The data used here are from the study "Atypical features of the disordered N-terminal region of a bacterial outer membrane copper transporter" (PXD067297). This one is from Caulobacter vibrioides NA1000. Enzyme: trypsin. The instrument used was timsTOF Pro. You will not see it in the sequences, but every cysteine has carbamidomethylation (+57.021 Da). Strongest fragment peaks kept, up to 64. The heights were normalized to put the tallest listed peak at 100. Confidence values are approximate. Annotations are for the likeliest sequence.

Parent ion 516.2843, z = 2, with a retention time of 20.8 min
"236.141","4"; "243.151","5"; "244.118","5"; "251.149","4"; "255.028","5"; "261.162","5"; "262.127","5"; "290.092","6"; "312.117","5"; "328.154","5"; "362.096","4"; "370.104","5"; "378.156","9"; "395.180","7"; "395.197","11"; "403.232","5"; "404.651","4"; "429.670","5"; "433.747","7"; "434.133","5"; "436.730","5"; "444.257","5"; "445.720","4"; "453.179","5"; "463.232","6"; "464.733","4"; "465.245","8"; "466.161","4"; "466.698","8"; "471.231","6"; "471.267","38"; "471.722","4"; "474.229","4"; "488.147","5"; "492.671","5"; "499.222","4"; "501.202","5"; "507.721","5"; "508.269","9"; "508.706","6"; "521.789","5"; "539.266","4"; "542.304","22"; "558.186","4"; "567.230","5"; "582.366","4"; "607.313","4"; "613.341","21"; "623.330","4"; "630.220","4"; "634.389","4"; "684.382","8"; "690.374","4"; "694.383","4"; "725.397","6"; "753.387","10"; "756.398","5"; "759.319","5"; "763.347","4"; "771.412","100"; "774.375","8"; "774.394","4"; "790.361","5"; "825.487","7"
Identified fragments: 243.151 [b(2)-H2O], 261.162 [b(2)], 433.747 [y(9)-H2O++], 471.267 [y(4)], 542.304 [y(5)], 613.341 [y(6)], 684.382 [y(7)], 771.412 [y(8)]
Best hit: FISAAAPQAR
Reliability: 0.99
Close rivals: -
PTMs: none | Elemental formula: C46H74N14O13 | Monoisotopic mass: 1030.5560 Da | Precursor mass error: -1.9 ppm | Protein match: Fe-S cluster assembly ABC-type transport system, permease and ATPase components (CCNA_01374, A0A0H3C7S0) | Location: 128-137 | Taxon: Caulobacter vibrioides | Order taken from the database: F1-I2, P7-R10